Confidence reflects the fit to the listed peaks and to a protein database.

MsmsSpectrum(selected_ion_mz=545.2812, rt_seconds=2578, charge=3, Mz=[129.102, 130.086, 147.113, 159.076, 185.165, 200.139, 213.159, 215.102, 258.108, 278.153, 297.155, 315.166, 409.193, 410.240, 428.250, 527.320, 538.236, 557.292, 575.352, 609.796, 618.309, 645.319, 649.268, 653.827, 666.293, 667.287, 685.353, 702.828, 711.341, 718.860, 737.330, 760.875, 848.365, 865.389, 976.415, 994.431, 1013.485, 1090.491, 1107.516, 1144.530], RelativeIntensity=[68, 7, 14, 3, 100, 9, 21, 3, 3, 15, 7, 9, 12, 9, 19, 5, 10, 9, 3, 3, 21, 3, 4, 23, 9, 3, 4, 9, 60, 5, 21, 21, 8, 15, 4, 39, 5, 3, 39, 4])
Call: LVDAKLEQAQEMMK
Conf.: secure, 99%
Modified residues: none
Chemical formula: C69H120N18O23S2
Mass error: +0.2 ppm
Intensity explained: 92%
Bonds covered: 13 of 13
From protein: Beta-taxilin (TXLNB, Q8N3L3)
Residues: 309-322
Protein's organism: Homo sapiens
Measured neutral mass: 1632.822 Da
Annotation: a2 185.165; y1-H2O 129.102; y12²⁺ 711.341; y8 994.431; y9 1107.516; y11²⁺ 653.827; y6 737.330; b2 213.159; y10²⁺ 618.309; y13²⁺ 760.875; internal-DAKL 428.250; y7 865.389; y2 278.153; y1 147.113; y3 409.193; y4 538.236; y5 666.293; internal-DAK 315.166; internal-AK 200.139; y12-NH3²⁺ 702.828; y7-NH3 848.365; y1-NH3 130.086; b5 527.320; y8-H2O 976.415; y5-NH3 649.268; internal-VD 215.102; y9-NH3 1090.491; y10-NH3²⁺ 609.796; internal-EQ 258.108; y11-NH3²⁺ 645.319

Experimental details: Sample from Homo sapiens. Digestion: trypsin. Fragmentation type: HCD.